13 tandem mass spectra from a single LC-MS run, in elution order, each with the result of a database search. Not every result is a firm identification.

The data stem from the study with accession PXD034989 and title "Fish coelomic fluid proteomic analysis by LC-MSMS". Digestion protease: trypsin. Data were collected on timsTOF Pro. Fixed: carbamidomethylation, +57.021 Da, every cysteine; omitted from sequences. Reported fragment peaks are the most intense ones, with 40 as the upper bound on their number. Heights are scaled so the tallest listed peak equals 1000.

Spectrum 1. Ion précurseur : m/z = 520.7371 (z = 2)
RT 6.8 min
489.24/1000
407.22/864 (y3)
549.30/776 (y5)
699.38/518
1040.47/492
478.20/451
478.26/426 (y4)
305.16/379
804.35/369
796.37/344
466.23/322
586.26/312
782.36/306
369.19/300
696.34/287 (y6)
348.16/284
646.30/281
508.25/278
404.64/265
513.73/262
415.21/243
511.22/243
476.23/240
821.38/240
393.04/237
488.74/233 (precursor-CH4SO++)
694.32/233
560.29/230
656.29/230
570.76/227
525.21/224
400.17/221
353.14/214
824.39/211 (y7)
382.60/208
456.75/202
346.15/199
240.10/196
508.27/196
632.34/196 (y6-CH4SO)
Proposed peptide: DTQM(ox)AAPYK
Confidence in the match: 99%
Modified residues: oxidation on M4
Precursor error: -4.6 ppm

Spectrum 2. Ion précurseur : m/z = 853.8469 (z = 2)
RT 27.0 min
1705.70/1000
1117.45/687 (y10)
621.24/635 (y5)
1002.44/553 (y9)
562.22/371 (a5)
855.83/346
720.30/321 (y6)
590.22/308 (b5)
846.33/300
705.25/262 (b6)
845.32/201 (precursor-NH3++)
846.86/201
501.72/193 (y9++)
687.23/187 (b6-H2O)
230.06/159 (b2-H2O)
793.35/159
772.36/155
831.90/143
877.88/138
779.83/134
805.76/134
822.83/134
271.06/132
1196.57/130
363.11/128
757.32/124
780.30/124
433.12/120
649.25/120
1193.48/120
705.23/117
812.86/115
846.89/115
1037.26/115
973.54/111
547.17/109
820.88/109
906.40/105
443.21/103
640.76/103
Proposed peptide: CSDNIDPNAVGNCDR
Confidence in the match: 90%
Modified residues: only the fixed ones
Precursor error: +0.5 ppm

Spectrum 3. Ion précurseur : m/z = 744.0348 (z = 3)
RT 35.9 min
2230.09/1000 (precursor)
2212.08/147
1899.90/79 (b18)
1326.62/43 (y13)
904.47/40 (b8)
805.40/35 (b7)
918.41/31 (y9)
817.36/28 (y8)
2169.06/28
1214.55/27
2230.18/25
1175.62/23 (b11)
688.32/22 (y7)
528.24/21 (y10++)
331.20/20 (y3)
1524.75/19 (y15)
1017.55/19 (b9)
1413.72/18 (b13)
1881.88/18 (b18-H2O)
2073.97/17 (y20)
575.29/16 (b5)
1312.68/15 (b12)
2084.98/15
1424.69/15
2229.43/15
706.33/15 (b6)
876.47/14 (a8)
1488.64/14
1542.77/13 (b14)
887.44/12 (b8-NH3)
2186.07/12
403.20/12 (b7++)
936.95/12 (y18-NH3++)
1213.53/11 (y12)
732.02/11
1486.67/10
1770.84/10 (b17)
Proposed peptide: RPSAYMVVLGTHTEGGNEPSK
Confidence in the match: 99%
Modified residues: none
Precursor error: -1.0 ppm

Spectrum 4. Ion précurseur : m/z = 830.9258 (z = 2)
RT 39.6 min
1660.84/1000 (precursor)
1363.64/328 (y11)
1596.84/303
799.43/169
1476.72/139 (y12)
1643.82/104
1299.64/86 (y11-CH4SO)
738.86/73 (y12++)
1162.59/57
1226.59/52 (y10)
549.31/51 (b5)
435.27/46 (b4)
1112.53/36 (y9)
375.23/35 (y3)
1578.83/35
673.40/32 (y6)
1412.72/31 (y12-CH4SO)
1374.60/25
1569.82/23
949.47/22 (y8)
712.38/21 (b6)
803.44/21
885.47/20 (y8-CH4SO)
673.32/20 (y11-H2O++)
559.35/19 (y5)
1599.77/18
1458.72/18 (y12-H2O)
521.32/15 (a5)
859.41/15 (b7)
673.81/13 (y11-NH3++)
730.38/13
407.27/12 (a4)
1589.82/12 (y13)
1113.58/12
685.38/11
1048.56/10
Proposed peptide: AILHNYM(ox)ENAITVR
Confidence in the match: 99%
Modified residues: oxidation on M7
Precursor error: -1.9 ppm

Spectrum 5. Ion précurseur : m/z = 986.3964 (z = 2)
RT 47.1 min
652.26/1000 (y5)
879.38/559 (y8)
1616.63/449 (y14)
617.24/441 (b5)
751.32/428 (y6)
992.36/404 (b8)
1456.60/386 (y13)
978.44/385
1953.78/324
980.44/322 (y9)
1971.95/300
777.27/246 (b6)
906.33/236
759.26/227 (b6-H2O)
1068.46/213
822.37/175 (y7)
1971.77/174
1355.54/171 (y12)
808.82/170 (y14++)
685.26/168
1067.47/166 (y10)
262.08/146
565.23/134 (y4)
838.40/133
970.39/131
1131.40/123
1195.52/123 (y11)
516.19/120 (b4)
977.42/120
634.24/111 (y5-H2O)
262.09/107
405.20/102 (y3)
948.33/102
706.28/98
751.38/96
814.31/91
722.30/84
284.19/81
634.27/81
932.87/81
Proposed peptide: (pyro)-QMLCTCQSTGAVSCEEK
Confidence in the match: 99%
Modified residues: cyclisation to pyroglutamate on the N-terminus
Precursor error: -3.0 ppm

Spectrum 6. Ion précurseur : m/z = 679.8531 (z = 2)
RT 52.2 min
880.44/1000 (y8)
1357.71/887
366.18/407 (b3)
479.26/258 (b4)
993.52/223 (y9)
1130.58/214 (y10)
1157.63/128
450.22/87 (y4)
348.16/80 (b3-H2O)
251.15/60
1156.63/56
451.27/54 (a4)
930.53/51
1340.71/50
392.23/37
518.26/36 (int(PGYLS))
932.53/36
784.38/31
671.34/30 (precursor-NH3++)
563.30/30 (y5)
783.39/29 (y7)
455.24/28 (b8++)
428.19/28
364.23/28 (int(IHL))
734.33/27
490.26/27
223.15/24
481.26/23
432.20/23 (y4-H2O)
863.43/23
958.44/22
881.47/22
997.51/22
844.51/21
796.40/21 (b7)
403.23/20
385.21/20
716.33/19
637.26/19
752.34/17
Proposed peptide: DIHLPGYLSSEK
Confidence in the match: 99%
Modified residues: none
Precursor error: +2.8 ppm

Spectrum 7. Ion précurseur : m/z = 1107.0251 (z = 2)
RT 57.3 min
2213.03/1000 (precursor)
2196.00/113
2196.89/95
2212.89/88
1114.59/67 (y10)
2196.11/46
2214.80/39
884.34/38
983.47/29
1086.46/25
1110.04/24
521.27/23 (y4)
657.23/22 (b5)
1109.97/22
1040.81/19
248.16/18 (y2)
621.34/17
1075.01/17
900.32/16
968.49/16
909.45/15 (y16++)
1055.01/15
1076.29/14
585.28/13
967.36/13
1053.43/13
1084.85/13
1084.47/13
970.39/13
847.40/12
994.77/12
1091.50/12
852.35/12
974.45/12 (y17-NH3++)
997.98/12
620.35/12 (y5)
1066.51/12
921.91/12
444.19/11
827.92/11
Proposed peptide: FTM(ox)M(ox)NNLNTPPNSVVCLTK
Confidence in the match: 90%
Modified residues: oxidation on M3 and oxidation on M4
Precursor error: +1.4 ppm

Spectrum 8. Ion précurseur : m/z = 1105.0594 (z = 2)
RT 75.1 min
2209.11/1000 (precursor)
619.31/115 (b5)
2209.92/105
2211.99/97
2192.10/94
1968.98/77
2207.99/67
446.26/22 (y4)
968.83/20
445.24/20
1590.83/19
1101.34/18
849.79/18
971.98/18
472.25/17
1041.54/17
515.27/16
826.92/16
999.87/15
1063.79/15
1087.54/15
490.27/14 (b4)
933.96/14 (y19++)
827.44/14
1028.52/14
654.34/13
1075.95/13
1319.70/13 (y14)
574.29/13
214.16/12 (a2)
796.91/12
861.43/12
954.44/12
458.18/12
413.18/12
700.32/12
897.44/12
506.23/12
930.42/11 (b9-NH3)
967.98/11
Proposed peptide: QLTFEPSSGIFVGNAGGTGLEK
Confidence in the match: 60%

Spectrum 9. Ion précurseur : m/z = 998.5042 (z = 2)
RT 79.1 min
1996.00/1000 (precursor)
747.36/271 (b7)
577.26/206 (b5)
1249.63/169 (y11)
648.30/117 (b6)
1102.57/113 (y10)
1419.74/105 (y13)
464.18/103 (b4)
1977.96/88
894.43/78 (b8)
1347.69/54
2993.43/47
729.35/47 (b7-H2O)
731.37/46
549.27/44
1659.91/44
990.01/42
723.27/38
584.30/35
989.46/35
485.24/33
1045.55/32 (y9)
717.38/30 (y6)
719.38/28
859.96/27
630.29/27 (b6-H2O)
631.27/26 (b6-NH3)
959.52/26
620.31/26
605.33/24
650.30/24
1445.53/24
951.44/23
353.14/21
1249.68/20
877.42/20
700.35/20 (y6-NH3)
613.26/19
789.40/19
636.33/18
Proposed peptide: YDGQIAVFGSQLQEELAK
Confidence in the match: 90%
Modified residues: none
Precursor error: -0.5 ppm

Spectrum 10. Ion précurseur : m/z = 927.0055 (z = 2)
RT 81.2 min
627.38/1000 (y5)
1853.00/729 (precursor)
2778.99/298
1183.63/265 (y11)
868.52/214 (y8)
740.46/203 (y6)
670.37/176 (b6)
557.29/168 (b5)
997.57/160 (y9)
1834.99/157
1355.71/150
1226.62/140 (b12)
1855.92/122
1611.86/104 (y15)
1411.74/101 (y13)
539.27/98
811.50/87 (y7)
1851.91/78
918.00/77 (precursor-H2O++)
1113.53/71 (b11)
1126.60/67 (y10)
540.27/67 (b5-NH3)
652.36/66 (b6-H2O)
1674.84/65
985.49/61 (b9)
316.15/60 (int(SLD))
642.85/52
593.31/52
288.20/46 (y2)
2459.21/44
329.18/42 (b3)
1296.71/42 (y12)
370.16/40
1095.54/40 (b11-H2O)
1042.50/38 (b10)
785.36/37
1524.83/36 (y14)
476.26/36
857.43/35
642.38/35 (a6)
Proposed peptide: LQSLDLGEEGAIPLEIR
Confidence in the match: 95%
Modified residues: none
Precursor error: +1.2 ppm

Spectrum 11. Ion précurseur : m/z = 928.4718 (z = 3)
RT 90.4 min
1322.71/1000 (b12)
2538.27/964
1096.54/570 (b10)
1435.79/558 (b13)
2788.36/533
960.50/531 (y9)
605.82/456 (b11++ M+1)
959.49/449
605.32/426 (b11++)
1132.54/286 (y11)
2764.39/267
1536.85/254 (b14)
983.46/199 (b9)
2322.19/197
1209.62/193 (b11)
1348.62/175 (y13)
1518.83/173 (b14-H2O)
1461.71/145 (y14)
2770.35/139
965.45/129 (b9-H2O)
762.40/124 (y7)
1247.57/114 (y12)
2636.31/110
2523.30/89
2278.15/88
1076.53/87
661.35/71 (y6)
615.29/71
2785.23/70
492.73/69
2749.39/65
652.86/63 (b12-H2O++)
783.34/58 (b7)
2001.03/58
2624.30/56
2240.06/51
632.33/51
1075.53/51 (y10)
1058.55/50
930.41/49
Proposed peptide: HPQEGSFSLLILLTDGDPTTGETNLK
Confidence in the match: 90%
Modified residues: none
Precursor error: -3.2 ppm

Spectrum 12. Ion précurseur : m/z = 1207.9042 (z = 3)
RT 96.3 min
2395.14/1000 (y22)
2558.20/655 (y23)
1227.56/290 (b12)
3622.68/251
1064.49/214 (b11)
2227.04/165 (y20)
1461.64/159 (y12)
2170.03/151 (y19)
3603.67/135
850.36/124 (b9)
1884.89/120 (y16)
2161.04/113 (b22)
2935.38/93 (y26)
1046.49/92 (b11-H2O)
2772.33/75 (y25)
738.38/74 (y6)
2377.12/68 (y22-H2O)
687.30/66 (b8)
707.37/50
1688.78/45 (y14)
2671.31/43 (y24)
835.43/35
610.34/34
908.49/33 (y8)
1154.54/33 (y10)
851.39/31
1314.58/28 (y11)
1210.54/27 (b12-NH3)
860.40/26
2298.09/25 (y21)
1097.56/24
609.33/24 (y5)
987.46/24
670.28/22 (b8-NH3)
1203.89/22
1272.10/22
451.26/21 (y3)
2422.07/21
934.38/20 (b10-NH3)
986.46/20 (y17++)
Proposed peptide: SGSGQNGVYTIYPAGPTSPVQVFCDMGLESAYLR
Confidence in the match: 99%
Modified residues: only the fixed ones
Precursor error: -0.2 ppm

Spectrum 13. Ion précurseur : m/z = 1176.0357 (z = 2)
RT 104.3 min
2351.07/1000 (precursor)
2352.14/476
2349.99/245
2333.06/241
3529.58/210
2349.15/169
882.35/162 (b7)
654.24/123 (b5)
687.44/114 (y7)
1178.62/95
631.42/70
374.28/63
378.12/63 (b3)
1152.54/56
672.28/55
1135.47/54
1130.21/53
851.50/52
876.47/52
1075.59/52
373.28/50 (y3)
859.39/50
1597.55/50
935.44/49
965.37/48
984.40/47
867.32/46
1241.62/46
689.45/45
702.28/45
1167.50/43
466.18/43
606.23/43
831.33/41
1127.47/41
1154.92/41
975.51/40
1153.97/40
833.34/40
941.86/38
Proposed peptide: FDDFEVETEMEEYGTGVILK
Confidence in the match: 90%
Modified residues: none
Precursor error: +0.2 ppm